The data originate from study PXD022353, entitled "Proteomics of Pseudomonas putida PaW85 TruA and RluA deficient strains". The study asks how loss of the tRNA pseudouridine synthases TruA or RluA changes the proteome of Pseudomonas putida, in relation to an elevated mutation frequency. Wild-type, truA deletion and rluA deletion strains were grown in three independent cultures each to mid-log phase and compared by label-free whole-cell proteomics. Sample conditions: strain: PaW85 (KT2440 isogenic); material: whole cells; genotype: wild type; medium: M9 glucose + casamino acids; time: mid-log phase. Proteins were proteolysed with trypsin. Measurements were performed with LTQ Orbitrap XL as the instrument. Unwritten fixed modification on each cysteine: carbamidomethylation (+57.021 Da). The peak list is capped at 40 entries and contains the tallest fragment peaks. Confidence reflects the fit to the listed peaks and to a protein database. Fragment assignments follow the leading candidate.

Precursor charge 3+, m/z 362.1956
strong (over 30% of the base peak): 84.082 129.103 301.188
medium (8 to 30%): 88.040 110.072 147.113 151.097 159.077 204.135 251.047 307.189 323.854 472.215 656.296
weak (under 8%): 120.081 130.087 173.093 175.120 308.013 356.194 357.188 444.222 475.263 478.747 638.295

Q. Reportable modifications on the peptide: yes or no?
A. None to report.

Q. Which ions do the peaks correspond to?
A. y1 = 147.113 | y2 = 204.135 | y3 = 301.188 | y3 2+ = 151.097 | y6 2+ = 307.189 | y9 3+ = 323.854 | b4 = 472.215 | b6 = 656.296 | y1-H2O = 129.103 | y1-NH3 = 130.087 | b6-H2O = 638.295 | a1 = 88.040 | a2 = 159.077 | a4 = 444.222 | precursor-H2O 3+ = 356.194 | internal ARE = 357.188 | imm. K-NH3 = 84.082

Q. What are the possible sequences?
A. DAREPSKPGK
Conf.: 99%
Lower-ranked matches: none in contention